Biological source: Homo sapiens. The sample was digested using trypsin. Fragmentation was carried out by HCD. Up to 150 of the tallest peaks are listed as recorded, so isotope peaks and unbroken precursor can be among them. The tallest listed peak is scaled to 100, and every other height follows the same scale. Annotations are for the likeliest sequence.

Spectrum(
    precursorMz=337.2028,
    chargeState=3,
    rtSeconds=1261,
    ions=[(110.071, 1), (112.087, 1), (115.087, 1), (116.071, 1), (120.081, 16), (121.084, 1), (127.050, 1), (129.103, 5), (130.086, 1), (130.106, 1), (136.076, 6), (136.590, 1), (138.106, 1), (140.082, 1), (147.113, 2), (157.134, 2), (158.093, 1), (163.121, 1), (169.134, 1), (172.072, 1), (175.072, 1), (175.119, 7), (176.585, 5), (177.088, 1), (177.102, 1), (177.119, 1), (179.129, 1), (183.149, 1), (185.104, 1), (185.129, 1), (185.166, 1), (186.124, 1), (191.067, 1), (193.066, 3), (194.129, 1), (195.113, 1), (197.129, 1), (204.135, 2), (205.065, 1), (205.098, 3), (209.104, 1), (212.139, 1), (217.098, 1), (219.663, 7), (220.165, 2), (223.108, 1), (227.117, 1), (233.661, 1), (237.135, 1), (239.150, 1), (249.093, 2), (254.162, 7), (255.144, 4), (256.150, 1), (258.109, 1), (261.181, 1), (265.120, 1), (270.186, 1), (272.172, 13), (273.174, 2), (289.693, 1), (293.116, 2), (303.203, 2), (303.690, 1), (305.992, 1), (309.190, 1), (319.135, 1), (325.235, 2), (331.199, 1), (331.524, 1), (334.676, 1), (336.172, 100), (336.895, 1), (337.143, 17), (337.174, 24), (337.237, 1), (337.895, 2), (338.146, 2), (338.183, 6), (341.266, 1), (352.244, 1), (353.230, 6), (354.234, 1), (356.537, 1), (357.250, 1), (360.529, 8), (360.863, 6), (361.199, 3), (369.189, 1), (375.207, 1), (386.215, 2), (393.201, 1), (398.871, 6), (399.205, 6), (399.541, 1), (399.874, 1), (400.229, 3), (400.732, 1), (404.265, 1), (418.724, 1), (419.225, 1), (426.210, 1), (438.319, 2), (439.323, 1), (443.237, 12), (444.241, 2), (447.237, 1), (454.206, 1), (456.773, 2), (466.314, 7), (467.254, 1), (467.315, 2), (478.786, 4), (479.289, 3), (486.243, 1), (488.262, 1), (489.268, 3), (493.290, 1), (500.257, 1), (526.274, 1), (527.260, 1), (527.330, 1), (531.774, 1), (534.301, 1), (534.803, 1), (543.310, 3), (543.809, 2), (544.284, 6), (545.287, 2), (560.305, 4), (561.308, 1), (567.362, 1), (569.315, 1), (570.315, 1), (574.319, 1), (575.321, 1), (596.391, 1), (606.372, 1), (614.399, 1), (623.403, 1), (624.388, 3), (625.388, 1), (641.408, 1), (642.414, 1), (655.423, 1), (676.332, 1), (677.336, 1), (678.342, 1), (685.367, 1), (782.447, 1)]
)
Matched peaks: 175.119: y1 | 272.172: y2 | 136.590: y2++ | 386.215: y3 | 443.237: y4 | 544.284: y5 | 456.773: y8++ | 254.162: b2 | 353.230: b3 | 177.119: b3++ | 466.314: b4 | 233.661: b4++ | 567.362: b5 | 624.388: b6 | 158.093: y1-NH3 | 255.144: y2-NH3 | 369.189: y3-NH3 | 426.210: y4-NH3 | 526.274: y5-H2O | 527.260: y5-NH3 | 237.135: b2-NH3 | 606.372: b6-H2O | 303.690: b6-H2O++ | 325.235: a3 | 438.319: a4 | 596.391: a6 | 331.199: prec-H2O+++ | 331.524: prec-NH3+++ | 112.087: R-NH3 immonium | 256.150: y2-NH3 iso1 | 273.174: y2 iso1 | 354.234: b3 iso1 | 439.323: a4 iso1 | 444.241: y4 iso1 | 467.315: b4 iso1 | 545.287: y5 iso1 | 625.388: b6 iso1
Suggested sequence: PRVLTGNPR
Confidence: 0.99
PTMs: none | Formula: C43H76N16O12 | Monoisotopic mass: 1008.5829 Da | Mass error: +3.7 ppm | Share of listed intensity explained: 23% | Cleavages seen: 8 of 8 | Source protein: Pigment epithelium-derived factor (SERPINF1, P36955) | Neutral mass: 1008.587 Da | Residues whose order the peaks leave open: none